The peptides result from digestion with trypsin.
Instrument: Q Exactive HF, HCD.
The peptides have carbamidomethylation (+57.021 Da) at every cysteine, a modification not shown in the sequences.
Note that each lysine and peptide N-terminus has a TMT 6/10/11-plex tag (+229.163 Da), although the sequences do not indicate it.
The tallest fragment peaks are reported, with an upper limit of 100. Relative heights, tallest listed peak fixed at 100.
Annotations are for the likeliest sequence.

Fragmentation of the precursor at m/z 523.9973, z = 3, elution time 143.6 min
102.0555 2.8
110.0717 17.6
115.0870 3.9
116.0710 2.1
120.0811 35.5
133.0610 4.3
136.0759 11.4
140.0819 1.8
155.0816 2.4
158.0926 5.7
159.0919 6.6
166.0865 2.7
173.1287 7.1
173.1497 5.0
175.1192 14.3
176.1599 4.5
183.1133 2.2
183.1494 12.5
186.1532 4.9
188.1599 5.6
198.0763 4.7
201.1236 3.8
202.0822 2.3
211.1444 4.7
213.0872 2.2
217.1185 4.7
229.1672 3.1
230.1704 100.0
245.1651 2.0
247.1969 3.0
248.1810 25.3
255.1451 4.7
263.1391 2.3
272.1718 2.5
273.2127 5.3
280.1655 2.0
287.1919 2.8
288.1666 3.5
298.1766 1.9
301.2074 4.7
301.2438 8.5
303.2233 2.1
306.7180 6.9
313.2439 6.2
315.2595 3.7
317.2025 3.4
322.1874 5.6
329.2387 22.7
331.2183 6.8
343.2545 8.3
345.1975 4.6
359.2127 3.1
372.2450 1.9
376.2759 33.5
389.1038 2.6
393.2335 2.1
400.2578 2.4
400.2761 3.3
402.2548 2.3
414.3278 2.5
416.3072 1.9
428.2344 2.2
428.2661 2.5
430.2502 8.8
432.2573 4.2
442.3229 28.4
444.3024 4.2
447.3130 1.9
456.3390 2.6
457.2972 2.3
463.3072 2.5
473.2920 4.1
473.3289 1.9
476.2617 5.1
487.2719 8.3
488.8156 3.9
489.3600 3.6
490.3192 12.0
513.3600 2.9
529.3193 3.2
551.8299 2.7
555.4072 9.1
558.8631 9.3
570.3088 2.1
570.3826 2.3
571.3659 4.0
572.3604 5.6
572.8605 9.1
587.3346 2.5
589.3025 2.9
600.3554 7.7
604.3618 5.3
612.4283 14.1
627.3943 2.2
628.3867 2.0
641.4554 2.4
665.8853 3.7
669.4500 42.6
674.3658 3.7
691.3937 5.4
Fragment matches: [(376.2759, "y1+"), (490.3192, "y2+"), (604.3618, "y3+"), (691.3937, "y4+"), (329.2387, "b1+"), (442.3229, "b2+"), (555.4072, "b3+"), (612.4283, "b4+"), (669.4500, "b5+"), (473.2920, "y2-NH3+"), (587.3346, "y3-NH3+"), (674.3658, "y4-NH3+"), (301.2438, "a1+"), (414.3278, "a2+"), (641.4554, "a5+"), (280.1655, "PLS-H2O internal"), (298.1766, "PLS internal"), (230.1704, "whole tag")]
Rank 1: VLIGGPLSNNK (99%)
Mods: only the fixed ones; Calculated monoisotopic mass: 1568.9656 Da; Precursor error: +2.9 ppm; Share of listed intensity explained: 42%; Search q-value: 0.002; Order not shown by the fragments: P6-L7